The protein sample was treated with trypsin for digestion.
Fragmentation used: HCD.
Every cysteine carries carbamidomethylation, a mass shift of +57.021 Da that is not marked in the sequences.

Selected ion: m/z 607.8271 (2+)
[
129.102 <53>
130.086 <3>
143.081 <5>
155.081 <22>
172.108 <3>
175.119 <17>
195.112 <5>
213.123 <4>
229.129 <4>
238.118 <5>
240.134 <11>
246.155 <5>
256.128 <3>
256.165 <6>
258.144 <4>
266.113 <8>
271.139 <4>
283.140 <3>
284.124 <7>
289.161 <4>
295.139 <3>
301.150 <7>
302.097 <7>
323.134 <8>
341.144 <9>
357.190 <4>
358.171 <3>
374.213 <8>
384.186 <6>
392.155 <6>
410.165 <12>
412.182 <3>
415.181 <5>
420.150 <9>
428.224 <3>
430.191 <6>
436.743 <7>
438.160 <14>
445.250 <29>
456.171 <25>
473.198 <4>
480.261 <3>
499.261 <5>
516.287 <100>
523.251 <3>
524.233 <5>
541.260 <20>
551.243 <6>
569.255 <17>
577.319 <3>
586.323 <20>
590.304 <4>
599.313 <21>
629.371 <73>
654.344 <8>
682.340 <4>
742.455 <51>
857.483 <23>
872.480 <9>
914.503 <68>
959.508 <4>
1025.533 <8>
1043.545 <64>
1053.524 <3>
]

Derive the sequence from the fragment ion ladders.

Taking the precursor at m/z 607.8271 with its charge of 2+, we get a neutral mass of 1213.640 Da.

The y series goes from the C-terminus, and its starting value is water plus a proton (19.018):
y1 175.119: +156.101 = R
y2 246.155: +71.036 = A
y3 374.213: +128.058 = Q
y4 445.250: +71.037 = A
y5 516.287: +71.037 = A
y6 629.371: +113.084 = L/I
y7 742.455: +113.084 = L/I
y8 857.483: +115.028 = D
y9 914.503: +57.020 = G
y10 1043.545: +129.042 = E
MH+ exceeds the last y ion by 171.10, corresponding to K with the terminal +43.01

b series (read from the N-terminus; start 1.007, a proton):
b1 172.108: +171.101 = K with the terminal +43.01
b2 301.150: +129.042 = E
b3 358.171: +57.021 = G
b4 473.198: +115.027 = D

The assignment is (carb)-KEGDLIAAQAR, and calculation gives its mass as 1213.641 Da. Caveat: nothing in these steps tells L from I.

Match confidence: firm
Identified fragments: 143.081 = AA internal, 172.108 = b1, 175.119 = y1, 229.129 = y2-NH3, 246.155 = y2, 256.165 = IAA internal, 271.139 = AAQ internal, 283.140 = b2-H2O, 284.124 = b2-NH3, 301.150 = b2, 302.097 = EGD internal, 341.144 = b3-NH3, 357.190 = y3-NH3, 358.171 = b3, 374.213 = y3, 415.181 = EGDL internal, 428.224 = y4-NH3, 445.250 = y4, 456.171 = b4-NH3, 473.198 = b4, 499.261 = y5-NH3, 516.287 = y5, 569.255 = b5-NH3, 599.313 = parent-NH3++, 629.371 = y6, 682.340 = b6-NH3, 742.455 = y7, 857.483 = y8, 914.503 = y9, 1025.533 = y10-H2O, 1043.545 = y10